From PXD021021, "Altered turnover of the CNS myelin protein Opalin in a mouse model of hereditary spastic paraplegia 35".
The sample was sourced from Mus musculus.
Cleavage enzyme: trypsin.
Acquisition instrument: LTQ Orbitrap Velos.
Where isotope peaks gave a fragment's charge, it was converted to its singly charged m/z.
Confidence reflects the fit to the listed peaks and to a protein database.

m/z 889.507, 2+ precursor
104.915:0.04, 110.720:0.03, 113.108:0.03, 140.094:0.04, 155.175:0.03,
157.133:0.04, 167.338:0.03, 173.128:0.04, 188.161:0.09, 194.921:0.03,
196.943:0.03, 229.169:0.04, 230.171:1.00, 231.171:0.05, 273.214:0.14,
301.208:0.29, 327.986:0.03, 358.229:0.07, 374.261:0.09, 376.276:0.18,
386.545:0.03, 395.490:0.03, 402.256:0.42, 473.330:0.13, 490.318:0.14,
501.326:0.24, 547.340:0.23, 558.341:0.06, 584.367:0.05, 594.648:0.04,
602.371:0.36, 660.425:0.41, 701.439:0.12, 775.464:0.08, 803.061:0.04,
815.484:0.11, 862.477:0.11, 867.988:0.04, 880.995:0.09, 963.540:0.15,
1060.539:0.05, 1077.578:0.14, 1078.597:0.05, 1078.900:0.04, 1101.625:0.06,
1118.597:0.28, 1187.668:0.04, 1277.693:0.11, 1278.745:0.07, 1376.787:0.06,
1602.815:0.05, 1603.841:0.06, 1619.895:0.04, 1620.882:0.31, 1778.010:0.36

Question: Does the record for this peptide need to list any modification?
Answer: Yes, the peptide carries a TMT 6/10/11-plex tag on the N-terminus and a TMT 6/10/11-plex tag on K13.

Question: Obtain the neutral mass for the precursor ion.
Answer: Mass (neutral) 1776.999 Da, computed as (m/z − 1.00728) × 2.

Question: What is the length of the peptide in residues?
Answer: It has 13 residues.

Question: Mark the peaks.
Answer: 230.171 whole tag | 273.214 a(1) | 301.208 b(1) | 374.261 a(2) | 376.276 y(1) | 402.256 b(2) | 473.330 a(3) | 490.318 y(2) | 501.326 b(3) | 547.340 y(3) | 584.367 b(4)-H2O | 602.371 b(4) | 660.425 y(4) | 701.439 b(5) | 815.484 b(6) | 862.477 y(6) | 880.995 parent-NH3++ | 963.540 y(7) | 1060.539 y(8)-NH3 | 1077.578 y(8) | 1118.597 b(9) | 1277.693 y(10) | 1778.010 parent

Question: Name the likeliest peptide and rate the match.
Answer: (tmt)-ATVTVNTSDLGNK(tmt) (prob. 0.99)